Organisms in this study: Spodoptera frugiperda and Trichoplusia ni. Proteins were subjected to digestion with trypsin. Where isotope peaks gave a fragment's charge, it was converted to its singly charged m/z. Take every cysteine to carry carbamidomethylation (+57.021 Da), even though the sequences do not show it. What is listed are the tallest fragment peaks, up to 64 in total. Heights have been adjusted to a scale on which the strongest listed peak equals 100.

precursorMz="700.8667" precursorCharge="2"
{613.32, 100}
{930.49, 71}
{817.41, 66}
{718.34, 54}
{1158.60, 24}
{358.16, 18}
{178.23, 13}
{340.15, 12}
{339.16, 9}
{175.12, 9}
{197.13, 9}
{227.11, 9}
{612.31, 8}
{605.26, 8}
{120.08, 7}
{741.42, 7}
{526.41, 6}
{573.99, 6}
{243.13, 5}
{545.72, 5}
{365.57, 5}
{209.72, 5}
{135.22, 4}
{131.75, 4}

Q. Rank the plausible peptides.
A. ELDILVLDEADR [almost certain, 99%]

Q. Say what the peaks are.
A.
  930.49 y8
  817.41 y7
  718.34 y6
  1158.60 y10
  358.16 b3
  340.15 b3-H2O
  175.12 y1
  605.26 y5
  243.13 b2

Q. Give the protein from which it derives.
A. ATP-dependent RNA helicase (LOC113494462, A0A7E5VK78, Trichoplusia ni), residues 163 to 174.

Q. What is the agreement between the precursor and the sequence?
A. m/z calculated: 700.8670. Resulting error: -0.4 ppm.

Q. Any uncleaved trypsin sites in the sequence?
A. No missed cleavages.

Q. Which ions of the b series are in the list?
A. b2 and b3.